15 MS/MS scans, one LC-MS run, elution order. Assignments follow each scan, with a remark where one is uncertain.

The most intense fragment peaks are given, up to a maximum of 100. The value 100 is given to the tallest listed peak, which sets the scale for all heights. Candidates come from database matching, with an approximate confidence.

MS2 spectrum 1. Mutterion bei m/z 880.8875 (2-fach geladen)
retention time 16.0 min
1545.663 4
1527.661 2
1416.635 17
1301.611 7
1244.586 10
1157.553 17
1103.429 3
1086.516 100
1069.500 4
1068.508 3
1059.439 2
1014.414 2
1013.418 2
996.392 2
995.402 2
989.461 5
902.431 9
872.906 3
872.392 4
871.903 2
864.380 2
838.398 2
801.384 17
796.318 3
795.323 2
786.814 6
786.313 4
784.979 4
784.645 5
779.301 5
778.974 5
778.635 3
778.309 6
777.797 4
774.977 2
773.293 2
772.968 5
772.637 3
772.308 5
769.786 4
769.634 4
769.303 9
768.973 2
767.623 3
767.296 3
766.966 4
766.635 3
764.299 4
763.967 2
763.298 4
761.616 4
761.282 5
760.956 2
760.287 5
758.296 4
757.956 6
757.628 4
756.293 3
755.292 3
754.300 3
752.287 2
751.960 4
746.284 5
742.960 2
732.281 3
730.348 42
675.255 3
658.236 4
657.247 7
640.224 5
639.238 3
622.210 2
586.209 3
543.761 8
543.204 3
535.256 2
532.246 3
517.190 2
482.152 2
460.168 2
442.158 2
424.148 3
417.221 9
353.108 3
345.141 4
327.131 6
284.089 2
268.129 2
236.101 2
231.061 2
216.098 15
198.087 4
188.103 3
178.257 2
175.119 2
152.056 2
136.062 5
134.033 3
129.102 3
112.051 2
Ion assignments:
- y10, 1086.516
- y6, 730.348
- y7, 801.384
- y14, 1416.635
- y11, 1157.553
- b2, 216.098
- y12, 1244.586
- y8, 902.431
- y3, 417.221
- y10++, 543.761
- y13, 1301.611
- b7-H2O, 657.247
- b3-H2O, 327.131
- y9, 989.461
- b8, 772.308
- b2-H2O, 198.087
- y10-NH3, 1069.500
- b7-NH3, 658.236
- y15, 1545.663
- b3, 345.141
- b8-H2O, 754.300
- b7, 675.255
- y10-H2O, 1068.508
- b6-H2O, 586.209
- a2, 188.103
- y4, 532.246
- b11-H2O isotope, 1014.414
- b4-H2O, 442.158
- y15-H2O, 1527.661
- b5, 517.190
- b11-H2O, 1013.418
- b4, 460.168
- y1, 175.119
Candidate: NTEN(deam)GSAPSTAPTDQNR
Assignment confidence: firm
Modifications: deamidation on N4
Formula: C68H109N23O32
Calculated monoisotopic mass: 1759.7609 Da

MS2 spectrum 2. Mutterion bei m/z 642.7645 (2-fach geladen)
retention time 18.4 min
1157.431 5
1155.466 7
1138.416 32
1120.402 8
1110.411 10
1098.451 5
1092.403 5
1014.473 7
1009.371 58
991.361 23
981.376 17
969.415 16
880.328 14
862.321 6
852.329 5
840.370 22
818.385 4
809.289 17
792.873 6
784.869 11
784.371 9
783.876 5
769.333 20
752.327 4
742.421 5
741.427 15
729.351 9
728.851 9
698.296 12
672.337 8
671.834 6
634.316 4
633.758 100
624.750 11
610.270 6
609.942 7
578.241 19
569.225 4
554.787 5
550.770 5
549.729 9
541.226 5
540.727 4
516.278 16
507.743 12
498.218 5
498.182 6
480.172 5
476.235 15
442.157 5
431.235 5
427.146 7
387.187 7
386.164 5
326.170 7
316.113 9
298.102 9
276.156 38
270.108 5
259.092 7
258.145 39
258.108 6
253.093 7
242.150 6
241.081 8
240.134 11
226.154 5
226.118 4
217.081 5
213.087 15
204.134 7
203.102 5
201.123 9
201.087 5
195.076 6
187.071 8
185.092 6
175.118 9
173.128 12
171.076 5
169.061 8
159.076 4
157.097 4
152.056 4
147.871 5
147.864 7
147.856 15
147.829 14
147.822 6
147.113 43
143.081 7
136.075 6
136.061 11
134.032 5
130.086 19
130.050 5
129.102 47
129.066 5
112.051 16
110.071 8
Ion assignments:
- p-H2O++, 633.758
- b10, 1009.371
- y1-H2O, 129.102
- y1, 147.113
- y2-H2O, 258.145
- y2, 276.156
- b11, 1138.416
- b10-H2O, 991.361
- y8, 840.370
- y7, 769.333
- y1-NH3, 130.086
- y11++, 578.241
- a10, 981.376
- b8, 809.289
- y9, 969.415
- y4, 476.235
- b9, 880.328
- y6, 698.296
- a11, 1110.411
- b3-H2O, 298.102
- b3, 316.113
- y10++, 549.729
- b2, 187.071
- b11-H2O, 1120.402
- b2-H2O, 169.061
- internal EE-H2O, 241.081
- y11, 1155.466
- y3-H2O, 387.187
- internal EE, 259.092
- internal AA, 143.081
- b4-H2O, 427.146
- b9-H2O, 862.321
- b5-H2O, 498.182
- internal EA, 201.087
- y10, 1098.451
- y10-NH3++, 541.226
- a9, 852.329
- a2, 159.076
- y10-H2O++, 540.727
- b6-H2O, 569.225
Candidate: EGEEAAAEAEEK + a sodium ion in place of a proton (+21.982 Da) (site open)
Assignment confidence: good

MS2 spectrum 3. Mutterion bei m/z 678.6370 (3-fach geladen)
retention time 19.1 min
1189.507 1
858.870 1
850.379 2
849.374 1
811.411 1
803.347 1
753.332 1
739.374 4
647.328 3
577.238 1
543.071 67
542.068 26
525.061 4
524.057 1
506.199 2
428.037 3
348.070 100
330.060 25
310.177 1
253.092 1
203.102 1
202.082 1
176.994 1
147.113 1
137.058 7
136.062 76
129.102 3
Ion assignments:
- y1-H2O, 129.102
- y1, 147.113
- y15++, 803.347
- y16-NH3++, 858.870
- b2, 202.082
- y11, 1189.507
Candidate: NSVQTSVEDSSSN(deam)SQHQAK
Assignment confidence: tentative
Could also be: NSVQTSVEDSSSNSQ(deam)HQAK - speculative; NSVQTSVEDSSSNSQHQ(deam)AK - speculative
Localization is not certain.

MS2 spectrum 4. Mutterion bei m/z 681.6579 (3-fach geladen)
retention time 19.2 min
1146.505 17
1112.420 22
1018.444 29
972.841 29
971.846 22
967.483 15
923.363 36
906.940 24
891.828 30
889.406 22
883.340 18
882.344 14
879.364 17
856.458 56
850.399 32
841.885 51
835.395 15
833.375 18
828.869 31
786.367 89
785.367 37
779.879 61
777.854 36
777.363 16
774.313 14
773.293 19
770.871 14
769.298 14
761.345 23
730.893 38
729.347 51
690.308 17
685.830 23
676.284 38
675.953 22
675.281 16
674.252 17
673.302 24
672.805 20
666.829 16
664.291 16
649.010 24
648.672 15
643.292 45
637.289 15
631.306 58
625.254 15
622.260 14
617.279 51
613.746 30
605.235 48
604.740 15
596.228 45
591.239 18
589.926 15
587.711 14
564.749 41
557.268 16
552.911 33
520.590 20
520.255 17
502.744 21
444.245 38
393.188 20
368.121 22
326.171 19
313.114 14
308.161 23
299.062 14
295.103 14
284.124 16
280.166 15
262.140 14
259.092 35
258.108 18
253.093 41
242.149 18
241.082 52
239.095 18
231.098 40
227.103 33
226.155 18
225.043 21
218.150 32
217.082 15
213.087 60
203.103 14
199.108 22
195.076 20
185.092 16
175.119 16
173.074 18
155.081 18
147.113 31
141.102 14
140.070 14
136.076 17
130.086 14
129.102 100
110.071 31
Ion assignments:
- y14++, 786.367
- b2-H2O, 213.087
- y6, 631.306
- y8, 856.458
- y15-NH3++, 841.885
- y13++, 729.347
- b2, 231.098
- y14-NH3++, 777.854
- y15++, 850.399
- y16++, 906.940
- y12++, 685.830
- b3-H2O, 326.171
- y14-H2O++, 777.363
- y9-NH3, 967.483
- a2, 203.103
- y2, 262.140
Candidate: ETLQNSEQEQPKPNTGKD
Assignment confidence: good
Modifications: none
Formula: C83H135N25O35
Calculated monoisotopic mass: 2041.9552 Da

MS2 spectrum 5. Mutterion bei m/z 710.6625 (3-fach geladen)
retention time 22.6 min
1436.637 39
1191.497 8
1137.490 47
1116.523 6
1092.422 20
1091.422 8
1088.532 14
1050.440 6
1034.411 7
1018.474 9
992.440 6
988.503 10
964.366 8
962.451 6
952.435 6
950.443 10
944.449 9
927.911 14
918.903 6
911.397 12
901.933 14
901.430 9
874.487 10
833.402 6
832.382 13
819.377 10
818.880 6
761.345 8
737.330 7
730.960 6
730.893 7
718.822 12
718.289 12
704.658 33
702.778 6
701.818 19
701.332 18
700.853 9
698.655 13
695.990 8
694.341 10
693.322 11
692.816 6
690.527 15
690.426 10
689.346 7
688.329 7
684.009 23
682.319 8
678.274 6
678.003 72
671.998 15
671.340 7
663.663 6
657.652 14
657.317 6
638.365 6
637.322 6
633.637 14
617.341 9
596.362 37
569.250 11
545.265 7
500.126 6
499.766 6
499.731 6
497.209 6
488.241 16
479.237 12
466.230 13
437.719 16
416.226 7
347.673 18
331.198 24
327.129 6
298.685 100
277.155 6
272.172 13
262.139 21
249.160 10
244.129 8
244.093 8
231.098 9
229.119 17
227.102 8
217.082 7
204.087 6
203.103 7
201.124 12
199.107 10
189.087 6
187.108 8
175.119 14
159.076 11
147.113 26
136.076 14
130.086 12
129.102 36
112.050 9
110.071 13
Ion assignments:
- b5-H3PO4++, 298.685
- p-H3PO4+++, 678.003
- y11, 1137.490
- y14, 1436.637
- b5-H3PO4, 596.362
- y1-H2O, 129.102
- p-H2O+++, 704.658
- y1, 147.113
- y2, 262.139
- b5++, 347.673
- b8-H2O++, 488.241
- b7-H2O++, 437.719
- y14++, 718.822
- y9, 911.397
- y1-NH3, 130.086
- y11++, 569.250
- b5, 694.341
- y2-H2O, 244.129
- y7, 737.330
- b18++, 992.440
Candidate: RS(ph)RLTPTTPESSSTGTEDK
Assignment confidence: tentative
Could also be: RSRLT(ph)PTTPESSSTGTEDK - speculative
Localization is not certain.

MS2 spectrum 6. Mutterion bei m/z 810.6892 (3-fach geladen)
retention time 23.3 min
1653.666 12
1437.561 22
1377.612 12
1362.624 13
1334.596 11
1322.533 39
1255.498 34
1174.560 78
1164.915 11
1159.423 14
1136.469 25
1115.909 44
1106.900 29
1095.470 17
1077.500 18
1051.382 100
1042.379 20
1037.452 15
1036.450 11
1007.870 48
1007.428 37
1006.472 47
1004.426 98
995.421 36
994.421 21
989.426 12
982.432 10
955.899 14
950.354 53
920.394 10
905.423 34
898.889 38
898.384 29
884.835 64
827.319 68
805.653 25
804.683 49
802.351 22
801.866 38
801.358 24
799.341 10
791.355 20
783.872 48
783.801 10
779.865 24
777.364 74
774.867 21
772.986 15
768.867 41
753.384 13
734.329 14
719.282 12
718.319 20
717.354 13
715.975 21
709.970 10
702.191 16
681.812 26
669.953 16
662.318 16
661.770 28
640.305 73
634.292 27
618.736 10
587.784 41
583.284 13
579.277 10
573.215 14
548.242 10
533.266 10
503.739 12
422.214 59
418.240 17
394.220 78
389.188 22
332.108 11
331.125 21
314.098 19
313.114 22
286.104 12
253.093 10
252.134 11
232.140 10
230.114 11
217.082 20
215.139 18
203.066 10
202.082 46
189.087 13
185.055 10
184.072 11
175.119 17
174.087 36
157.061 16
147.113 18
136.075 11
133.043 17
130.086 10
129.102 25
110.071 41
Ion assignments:
- y19++, 1004.426
- a4, 394.220
- y11, 1174.560
- y7, 777.364
- y6, 640.305
- b4, 422.214
- p-NH3+++, 804.683
- y9, 1006.472
- y11++, 587.784
- imm H, 110.071
- y17++ isotope, 898.889
- y19-H2O++, 995.421
- b12, 1255.498
- y8, 905.423
- y17++, 898.384
- b6, 634.292
- y7++, 389.188
- b10, 994.421
- y13++, 718.319
- y10, 1077.500
- b11, 1095.470
- imm C(cam), 133.043
- y1, 175.119
- internal PN(deam)GTSD, 573.215
- y18++, 955.899
- y5, 583.284
- y9++, 503.739
- y12, 1334.596
- imm Y, 136.075
- b11++, 548.242
Candidate: LGNHPN(deam)GTSDTC(cam)PATQHGSAYSR via the M+1 peak
Assignment confidence: good
Modifications: deamidation on N6 and carbamidomethylation on C12
Formula: C98H149N33O38S
Calculated monoisotopic mass: 2428.0462 Da

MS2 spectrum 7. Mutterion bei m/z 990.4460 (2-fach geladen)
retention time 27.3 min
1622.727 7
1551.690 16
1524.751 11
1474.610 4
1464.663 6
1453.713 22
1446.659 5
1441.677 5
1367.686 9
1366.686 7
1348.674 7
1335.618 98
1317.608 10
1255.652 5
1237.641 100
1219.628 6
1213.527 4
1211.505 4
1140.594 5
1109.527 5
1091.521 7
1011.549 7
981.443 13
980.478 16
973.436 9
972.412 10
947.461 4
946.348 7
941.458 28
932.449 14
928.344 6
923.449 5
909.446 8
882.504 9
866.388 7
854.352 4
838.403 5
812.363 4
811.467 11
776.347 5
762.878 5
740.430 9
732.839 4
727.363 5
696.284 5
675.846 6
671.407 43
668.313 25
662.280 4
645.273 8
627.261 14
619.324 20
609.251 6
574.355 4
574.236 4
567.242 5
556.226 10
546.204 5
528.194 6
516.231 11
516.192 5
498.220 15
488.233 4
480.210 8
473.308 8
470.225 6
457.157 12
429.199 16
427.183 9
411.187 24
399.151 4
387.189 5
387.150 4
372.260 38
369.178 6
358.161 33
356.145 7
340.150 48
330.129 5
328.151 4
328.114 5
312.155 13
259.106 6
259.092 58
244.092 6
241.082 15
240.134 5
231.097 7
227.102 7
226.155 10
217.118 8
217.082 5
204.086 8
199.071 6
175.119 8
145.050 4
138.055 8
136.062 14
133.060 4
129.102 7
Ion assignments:
- y12-H3PO4, 1237.641
- y12, 1335.618
- b2, 259.092
- b3-H2O, 340.150
- y6, 671.407
- y3, 372.260
- b3, 358.161
- p-H3PO4++, 941.458
- y12++, 668.313
- b4-H2O, 411.187
- y14-H3PO4, 1453.713
- y12-H3PO4++, 619.324
- b4, 429.199
- y14, 1551.690
- y9, 980.478
- b5-H2O, 498.220
- b2-H2O, 241.082
- b6-H2O, 627.261
- p-H2O++, 981.443
- y8-H3PO4, 811.467
- y15-H3PO4, 1524.751
- b5, 516.231
- y12-H2O, 1317.608
- internal PK, 226.155
- y9-H3PO4, 882.504
- internal PEEA, 427.183
- y7-H3PO4, 740.430
- y13-H3PO4 isotope, 1367.686
- y4, 473.308
- y8, 909.446
- b6, 645.273
- y1-H2O, 129.102
- y15, 1622.727
- a2, 231.097
- internal EPE, 356.145
- y13-H3PO4, 1366.686
- y10-H2O, 1091.521
- y10-H3PO4, 1011.549
- internal EP, 227.102
- internal SE-H2O, 199.071
- y13, 1464.663
- y7, 838.403
- y13-H2O, 1446.659
- y14++, 776.347
- y15-H3PO4++, 762.878
- internal EVAS, 387.189
- internal SE, 217.082
- internal EEA, 330.129
- y11-H3PO4, 1140.594
- y14-H3PO4++, 727.363
- y10, 1109.527
- y5, 574.355
- a5, 488.233
- b12-H3PO4, 1211.505
- y13++, 732.839
Candidate: EEVASEPEEAAS(ph)PTTPKK
Assignment confidence: firm
Modifications: phosphorylation on S12
Formula: C80H131N20O36P
Calculated monoisotopic mass: 1978.8772 Da

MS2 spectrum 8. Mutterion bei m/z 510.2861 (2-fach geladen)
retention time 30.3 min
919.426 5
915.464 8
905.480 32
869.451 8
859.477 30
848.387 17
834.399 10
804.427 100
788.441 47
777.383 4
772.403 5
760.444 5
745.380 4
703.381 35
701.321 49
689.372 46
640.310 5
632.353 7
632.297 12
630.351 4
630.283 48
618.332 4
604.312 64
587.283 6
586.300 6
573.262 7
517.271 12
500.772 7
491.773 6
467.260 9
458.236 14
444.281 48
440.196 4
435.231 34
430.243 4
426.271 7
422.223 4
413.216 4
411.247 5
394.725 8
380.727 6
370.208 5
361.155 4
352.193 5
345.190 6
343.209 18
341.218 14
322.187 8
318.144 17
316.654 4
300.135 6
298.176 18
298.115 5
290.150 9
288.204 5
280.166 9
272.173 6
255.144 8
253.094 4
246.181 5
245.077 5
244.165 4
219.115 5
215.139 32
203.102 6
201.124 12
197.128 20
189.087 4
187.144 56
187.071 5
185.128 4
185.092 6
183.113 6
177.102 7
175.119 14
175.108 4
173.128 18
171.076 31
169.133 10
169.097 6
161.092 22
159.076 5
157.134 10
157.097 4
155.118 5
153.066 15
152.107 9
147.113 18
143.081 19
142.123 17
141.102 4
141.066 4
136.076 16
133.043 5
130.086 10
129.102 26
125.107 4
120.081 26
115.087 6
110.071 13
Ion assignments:
- y7, 804.427
- y5, 604.312
- a2, 187.144
- y4, 444.281
- y6, 703.381
- y8, 905.480
- b2, 215.139
- y1-H2O, 129.102
- b2-H2O, 197.128
- y1, 147.113
- b3-H2O, 298.176
- y1-NH3, 130.086
- y4-H2O, 426.271
- y5-H2O, 586.300
- y5-NH3, 587.283
- y6++, 352.193
- imm C(cam), 133.043
- y2, 246.181
- internal TVC(cam), 361.155
Candidate: LTTVC(cam)PTVK via the M+1 peak
Assignment confidence: good
Modifications: carbamidomethylation on C5
Formula: C44H79N11O14S
Calculated monoisotopic mass: 1017.5529 Da

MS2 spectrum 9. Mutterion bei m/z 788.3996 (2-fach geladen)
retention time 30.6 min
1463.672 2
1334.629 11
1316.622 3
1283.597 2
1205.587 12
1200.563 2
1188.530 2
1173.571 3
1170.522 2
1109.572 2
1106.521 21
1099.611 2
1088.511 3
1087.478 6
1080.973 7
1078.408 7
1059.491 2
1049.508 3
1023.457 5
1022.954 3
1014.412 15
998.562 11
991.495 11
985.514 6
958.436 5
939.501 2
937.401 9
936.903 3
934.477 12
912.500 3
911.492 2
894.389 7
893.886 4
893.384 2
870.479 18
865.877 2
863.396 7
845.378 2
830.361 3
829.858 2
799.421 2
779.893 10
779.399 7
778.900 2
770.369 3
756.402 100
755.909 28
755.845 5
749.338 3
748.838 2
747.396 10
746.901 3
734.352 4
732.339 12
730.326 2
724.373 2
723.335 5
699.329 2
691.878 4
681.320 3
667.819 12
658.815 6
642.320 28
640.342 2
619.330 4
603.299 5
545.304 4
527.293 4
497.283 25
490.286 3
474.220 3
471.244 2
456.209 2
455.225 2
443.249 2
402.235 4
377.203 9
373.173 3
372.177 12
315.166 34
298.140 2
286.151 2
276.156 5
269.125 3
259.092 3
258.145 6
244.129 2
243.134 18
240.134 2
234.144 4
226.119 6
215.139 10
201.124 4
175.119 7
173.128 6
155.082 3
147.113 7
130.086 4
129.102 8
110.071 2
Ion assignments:
- p-CH4SO++, 756.402
- b5, 642.320
- y9-CH4SO, 870.479
- y9, 934.477
- p-NH3++, 779.893
- p-H2O++, 779.399
- y1, 175.119
- b4, 527.293
- b2-NH3, 269.125
- y10, 1049.508
- b2, 286.151
Candidate: ERIQN(deam)AGGSVM(ox)IQR
Assignment confidence: tentative

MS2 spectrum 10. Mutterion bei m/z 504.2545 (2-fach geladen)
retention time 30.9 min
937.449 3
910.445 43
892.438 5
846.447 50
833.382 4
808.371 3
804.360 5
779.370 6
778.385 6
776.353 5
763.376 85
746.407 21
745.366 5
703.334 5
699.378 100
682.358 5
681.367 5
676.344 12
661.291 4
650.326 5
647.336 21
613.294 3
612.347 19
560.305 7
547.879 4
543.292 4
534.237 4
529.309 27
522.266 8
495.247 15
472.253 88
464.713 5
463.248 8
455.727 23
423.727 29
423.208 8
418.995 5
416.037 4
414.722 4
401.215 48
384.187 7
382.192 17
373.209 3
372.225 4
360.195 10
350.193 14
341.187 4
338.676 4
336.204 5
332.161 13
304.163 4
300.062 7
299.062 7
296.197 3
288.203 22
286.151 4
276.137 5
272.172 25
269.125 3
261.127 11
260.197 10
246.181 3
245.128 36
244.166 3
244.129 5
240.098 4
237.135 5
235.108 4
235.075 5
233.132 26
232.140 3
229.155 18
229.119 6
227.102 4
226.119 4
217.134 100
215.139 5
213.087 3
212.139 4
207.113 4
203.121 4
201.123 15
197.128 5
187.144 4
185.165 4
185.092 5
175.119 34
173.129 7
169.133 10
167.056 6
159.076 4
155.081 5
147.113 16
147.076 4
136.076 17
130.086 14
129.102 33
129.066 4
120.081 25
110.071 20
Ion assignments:
- y6-CH4SO, 699.378
- a2, 217.134
- p-CH4SO++, 472.253
- y6, 763.376
- y7-CH4SO, 846.447
- y3, 401.215
- y7, 910.445
- b2, 245.128
- y1, 175.119
- y7-CH4SO++, 423.727
- y4, 529.309
- imm F, 120.081
- y7++, 455.727
- y5-CH4SO, 612.347
- y6++, 382.192
- p-H2O++, 495.247
- y6-CH4SO++, 350.193
- b3, 332.161
- y5, 676.344
- y3-NH3, 384.187
- y6-H2O, 745.366
- y7-H2O, 892.438
- b5-CH4SO, 543.292
- y2-H2O, 286.151
- b7, 833.382
- y5++, 338.676
- y2, 304.163
Candidate: PFSM(ox)KPER
Assignment confidence: firm
Modifications: oxidation on M4
Formula: C44H70N12O13S
Calculated monoisotopic mass: 1006.4906 Da

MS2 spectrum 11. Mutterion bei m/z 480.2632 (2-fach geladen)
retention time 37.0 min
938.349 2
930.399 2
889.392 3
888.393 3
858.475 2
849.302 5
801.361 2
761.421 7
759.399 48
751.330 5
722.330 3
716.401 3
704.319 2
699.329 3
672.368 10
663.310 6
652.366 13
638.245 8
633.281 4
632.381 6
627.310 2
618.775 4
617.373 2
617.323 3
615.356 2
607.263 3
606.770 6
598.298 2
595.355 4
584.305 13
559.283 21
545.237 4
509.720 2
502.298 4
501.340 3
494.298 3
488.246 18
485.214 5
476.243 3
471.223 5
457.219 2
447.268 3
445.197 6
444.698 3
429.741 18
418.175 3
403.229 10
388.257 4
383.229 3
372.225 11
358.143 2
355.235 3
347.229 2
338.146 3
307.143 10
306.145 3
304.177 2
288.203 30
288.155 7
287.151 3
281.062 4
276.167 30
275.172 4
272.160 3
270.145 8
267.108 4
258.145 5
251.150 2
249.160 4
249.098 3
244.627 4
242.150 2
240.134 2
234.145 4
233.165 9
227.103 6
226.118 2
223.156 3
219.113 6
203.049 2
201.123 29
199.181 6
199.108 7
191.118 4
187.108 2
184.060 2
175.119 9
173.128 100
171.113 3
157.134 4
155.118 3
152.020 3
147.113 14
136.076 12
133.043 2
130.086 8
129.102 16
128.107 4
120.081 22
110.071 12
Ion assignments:
- y7++, 429.741
- y1-H2O, 129.102
- y1, 147.113
- y1-NH3, 130.086
- y6, 761.421
- b2, 199.108
- y5, 632.381
- y2-NH3, 258.145
- y3, 388.257
- y2, 275.172
- a2, 171.113
- y4, 501.340
- y7, 858.475
- y5-NH3, 615.356
Candidate: TPEMIIQK
Assignment confidence: good
Modifications: none
Formula: C42H74N10O13S
Calculated monoisotopic mass: 958.5158 Da

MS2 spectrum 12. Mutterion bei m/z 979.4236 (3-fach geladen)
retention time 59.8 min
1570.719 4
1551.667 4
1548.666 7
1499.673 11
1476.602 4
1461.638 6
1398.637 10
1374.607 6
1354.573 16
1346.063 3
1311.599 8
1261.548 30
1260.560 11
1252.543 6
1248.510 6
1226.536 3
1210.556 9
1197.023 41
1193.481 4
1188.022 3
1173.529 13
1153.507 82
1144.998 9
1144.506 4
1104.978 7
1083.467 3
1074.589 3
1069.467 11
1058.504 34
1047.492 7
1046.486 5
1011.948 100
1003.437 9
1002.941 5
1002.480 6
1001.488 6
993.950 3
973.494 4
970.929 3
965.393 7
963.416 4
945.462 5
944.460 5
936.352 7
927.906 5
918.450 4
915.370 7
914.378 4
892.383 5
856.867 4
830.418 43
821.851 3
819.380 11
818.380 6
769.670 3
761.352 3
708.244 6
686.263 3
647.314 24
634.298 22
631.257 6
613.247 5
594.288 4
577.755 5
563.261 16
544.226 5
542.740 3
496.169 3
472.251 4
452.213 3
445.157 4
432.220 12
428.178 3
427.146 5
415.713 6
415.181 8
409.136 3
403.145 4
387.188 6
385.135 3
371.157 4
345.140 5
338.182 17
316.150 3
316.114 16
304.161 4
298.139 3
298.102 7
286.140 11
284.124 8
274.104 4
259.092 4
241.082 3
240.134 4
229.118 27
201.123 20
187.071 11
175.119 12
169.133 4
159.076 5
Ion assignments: -
Candidate: no peptide assigned

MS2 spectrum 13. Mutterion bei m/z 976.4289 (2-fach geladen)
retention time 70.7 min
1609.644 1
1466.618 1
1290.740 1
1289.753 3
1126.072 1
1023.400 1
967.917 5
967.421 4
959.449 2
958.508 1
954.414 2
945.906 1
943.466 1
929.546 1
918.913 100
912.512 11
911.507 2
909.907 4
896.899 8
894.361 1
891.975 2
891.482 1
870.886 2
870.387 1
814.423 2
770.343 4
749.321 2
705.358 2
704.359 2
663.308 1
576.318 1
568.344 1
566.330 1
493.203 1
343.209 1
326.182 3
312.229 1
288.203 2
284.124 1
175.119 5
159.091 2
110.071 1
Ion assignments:
- y17++, 918.913
- p-NH3++, 967.917
- y1, 175.119
- p-H2O++, 967.421
- y17-H2O++, 909.907
- y3-NH3, 326.182
- y8, 814.423
- imm W, 159.091
- y16++ isotope, 870.886
- y3, 343.209
- y9, 943.466
- b15, 1609.644
- y16++, 870.387
- b3, 284.124
Candidate: DPAETWGTEETPAMAPAR, carrying a sodium ion in place of a proton (+21.982 Da) at an undetermined site
Assignment confidence: tentative

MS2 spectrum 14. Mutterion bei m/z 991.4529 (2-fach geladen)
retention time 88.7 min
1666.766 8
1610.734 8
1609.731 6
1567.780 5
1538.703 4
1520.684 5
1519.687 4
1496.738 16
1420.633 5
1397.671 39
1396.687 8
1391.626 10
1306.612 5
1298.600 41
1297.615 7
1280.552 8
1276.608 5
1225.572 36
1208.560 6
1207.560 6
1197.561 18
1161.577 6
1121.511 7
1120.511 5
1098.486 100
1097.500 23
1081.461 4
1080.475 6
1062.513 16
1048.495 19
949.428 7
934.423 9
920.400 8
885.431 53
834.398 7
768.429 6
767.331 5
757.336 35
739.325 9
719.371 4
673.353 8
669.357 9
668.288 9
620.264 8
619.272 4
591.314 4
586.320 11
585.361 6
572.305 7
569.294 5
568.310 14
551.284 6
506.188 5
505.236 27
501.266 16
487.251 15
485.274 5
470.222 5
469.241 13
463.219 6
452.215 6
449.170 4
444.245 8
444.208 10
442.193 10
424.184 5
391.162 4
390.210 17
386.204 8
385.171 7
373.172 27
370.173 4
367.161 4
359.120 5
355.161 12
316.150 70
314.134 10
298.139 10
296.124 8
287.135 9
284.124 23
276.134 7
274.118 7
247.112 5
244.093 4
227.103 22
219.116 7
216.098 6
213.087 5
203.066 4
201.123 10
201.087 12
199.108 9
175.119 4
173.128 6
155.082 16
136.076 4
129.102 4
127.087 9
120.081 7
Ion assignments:
- y3, 316.150
- b10, 1225.572
- y8, 757.336
- y4, 373.172
- internal GPE, 284.124
- b9, 1062.513
- y2-H2O, 201.087
- y4-H2O, 355.161
- internal PDTAG, 442.193
- y3-H2O, 298.139
- b3-NH3, 314.134
- y5, 444.208
- y8-H2O, 739.325
- b2-NH3, 199.108
- b15, 1666.766
- b14 isotope, 1610.734
- b4, 444.245
- y9, 920.400
- b8, 949.428
- imm F, 120.081
- internal PDTA, 385.171
- b7, 834.398
- b14, 1609.731
- b10-H2O isotope, 1208.560
- b10-H2O, 1207.560
- internal SDLF, 463.219
- b12-NH3, 1420.633
- internal FQDD, 506.188
- internal QDD, 359.120
- b13-H2O, 1520.684
- b6, 719.371
- imm Y, 136.076
- b13, 1538.703
- b5, 591.314
- internal FQD, 391.162
Candidate: KSDLFQDDLYPDTAGPEA
Assignment confidence: firm
Modifications: none
Formula: C87H128N20O33
Calculated monoisotopic mass: 1980.8953 Da

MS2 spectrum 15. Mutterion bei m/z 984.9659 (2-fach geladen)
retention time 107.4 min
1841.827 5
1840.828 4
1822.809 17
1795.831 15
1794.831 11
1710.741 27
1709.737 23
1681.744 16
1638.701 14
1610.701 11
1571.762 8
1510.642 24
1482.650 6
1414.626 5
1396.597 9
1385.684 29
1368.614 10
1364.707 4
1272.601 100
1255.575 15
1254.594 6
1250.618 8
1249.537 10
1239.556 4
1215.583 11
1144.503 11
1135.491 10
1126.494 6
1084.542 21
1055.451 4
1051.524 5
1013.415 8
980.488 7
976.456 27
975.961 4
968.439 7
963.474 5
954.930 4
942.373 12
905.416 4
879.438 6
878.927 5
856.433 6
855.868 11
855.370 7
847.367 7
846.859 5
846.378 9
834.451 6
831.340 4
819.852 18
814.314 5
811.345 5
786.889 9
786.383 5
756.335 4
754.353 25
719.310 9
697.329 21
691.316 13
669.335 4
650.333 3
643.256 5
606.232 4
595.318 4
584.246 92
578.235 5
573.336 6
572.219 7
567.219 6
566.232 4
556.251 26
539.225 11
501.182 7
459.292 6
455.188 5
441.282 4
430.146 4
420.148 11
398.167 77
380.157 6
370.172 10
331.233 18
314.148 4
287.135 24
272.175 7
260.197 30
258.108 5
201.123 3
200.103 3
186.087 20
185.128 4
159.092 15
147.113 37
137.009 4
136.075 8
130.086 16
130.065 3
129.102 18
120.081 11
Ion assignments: -
Candidate: none found

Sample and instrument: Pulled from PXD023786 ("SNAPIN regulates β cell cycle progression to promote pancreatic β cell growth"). The biological source of the sample is Mus musculus. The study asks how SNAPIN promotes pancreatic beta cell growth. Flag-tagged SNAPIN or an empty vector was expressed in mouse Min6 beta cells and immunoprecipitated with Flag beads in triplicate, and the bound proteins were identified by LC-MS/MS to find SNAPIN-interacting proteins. Sample conditions: strain: Min6; material: pancreatic beta cell line cells; treatment: anti-Flag pull-down; extract: Flag immunoprecipitation eluate. Cleaved with trypsin. The mass spectrometer used was Orbitrap Fusion Lumos, with HCD as the fragmentation method.